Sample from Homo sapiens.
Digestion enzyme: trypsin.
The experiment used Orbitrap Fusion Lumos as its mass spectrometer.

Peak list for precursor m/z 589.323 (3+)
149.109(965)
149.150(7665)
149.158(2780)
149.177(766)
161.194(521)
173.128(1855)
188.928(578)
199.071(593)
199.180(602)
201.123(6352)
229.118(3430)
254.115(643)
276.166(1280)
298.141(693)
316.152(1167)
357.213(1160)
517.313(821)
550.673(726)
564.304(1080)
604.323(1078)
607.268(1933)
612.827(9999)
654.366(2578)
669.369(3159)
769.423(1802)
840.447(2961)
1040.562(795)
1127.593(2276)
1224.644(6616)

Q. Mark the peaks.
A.
y2 +TR 276.166
y4 +QL 517.313
y5 +H 654.366
y6 +W 840.447
y8 +SL 1040.562
y9 +S 1127.593
y9 2+ 564.304
y10 +P 1224.644
y10 2+ 612.827
y11 2+ +L 669.369
y13 2+ +SI 769.423
b2 +VE 229.118
b3 +S 316.152
b3-H2O 298.141
a2 201.123

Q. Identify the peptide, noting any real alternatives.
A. VESILPSSLWHQLTR (99%)

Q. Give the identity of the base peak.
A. The peak at m/z 612.827 belongs to y10 2+, i.e. the last 10 residues (PSSLWHQLTR), charge 2+.

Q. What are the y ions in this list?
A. y2, y4, y5, y6, y8, y9, y10, y11 and y13.

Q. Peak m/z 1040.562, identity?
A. Peak at m/z 1040.562, assigned y8: the last 8 residues (SLWHQLTR), charge 1+.

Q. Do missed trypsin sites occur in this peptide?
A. It has none.